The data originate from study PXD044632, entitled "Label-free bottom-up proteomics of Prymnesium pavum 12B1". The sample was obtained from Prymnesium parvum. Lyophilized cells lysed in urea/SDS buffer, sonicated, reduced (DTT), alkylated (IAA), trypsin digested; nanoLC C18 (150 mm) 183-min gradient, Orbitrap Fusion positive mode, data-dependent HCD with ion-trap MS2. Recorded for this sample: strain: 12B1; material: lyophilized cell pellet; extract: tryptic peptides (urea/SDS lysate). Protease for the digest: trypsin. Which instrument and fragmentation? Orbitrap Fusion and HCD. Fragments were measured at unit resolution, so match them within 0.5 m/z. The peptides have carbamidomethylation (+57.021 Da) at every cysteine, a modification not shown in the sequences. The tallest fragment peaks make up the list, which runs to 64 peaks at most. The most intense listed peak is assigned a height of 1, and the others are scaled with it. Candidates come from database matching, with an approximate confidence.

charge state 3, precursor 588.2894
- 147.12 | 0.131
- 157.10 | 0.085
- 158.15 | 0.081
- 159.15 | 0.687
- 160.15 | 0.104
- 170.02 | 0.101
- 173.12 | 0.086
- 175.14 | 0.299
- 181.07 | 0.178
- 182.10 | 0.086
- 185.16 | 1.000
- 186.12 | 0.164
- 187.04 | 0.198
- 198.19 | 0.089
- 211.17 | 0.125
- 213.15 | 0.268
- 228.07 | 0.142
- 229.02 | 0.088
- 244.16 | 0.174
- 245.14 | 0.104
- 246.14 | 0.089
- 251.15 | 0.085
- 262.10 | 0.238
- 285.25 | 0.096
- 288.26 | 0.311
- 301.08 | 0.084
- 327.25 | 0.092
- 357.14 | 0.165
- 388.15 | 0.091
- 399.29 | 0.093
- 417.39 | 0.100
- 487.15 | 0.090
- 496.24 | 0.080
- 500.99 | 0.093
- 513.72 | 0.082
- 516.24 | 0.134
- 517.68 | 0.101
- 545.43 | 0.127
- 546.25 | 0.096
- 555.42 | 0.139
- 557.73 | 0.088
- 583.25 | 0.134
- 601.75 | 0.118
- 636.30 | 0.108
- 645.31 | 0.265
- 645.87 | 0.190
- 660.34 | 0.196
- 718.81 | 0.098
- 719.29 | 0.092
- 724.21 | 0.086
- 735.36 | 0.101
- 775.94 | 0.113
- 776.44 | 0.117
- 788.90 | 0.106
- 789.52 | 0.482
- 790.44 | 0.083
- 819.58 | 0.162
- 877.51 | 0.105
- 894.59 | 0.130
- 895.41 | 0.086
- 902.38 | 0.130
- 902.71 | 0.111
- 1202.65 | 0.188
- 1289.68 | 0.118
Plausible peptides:
- VLNM(+15.99)SGNEIEDKELR | 0.99
Chemical formula: C72H123N21O28S | Calculated mass: 1761.8567 Da | Precursor mass error: -5.9 ppm | Share of listed intensity explained: 44% | Bond coverage: 13 of 14 | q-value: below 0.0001 | Source protein: Uncharacterized protein (AB1Y20_004064, A0AB34J6S8) | Protein's organism: Prymnesium parvum | Measured neutral mass: 1761.846 Da
Peak annotations:
- y1-H2O, 157.10
- y1, 175.14
- a2, 185.16
- b2, 213.15
- y2, 288.26
- b3, 327.25
- y3-H2O, 399.29
- y3, 417.39
- y8++, 516.24
- y4, 545.43
- y14+++, 555.42
- y10++, 601.75
- y11++, 645.31
- y5, 660.34
- y12++, 718.81
- y13++, 775.94
- y6, 789.52
- y6 isotope, 790.44
- y7, 902.38
- y10, 1202.65
- y11, 1289.68